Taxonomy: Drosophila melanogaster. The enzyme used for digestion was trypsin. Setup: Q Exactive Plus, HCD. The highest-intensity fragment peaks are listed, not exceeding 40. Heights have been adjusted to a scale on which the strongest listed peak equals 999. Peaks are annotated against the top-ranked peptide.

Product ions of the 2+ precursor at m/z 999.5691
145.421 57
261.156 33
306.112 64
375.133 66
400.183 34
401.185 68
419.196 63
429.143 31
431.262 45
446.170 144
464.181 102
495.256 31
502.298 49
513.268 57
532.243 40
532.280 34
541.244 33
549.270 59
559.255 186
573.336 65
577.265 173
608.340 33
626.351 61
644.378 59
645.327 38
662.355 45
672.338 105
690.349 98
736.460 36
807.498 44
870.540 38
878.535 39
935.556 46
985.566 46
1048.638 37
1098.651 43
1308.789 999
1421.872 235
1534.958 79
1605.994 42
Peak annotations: y2 at 261.156, y4 at 431.262, y5 at 502.298, y6 at 573.336, y7 at 644.378, y9 at 870.540, y10 at 985.566, y11 at 1098.651, y13 at 1308.789, y14 at 1421.872, y15 at 1534.958, y16 at 1605.994, b5 at 464.181, b6 at 577.265, b7 at 690.349, b4-H2O at 375.133, b5-CH4SO at 400.183, b5-H2O at 446.170, b6-CH4SO at 513.268, b6-H2O at 559.255, b7-CH4SO at 626.351, b7-H2O at 672.338, a6 at 549.270, a7 at 662.355, int ASM(+15.99) at 306.112, int SM(+15.99)AL at 419.196
Peptide: SASM(+15.99)ALLPLLDLLAAAGINK (high, 98%)
Elemental formula: C89H156N22O27S; Calculated monoisotopic mass: 1997.1231 Da; Intensity explained: 84%; Bond coverage: 12 of 19; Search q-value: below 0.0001; Source protein: Zinc finger FYVE domain-containing protein (Sara, Q960V6)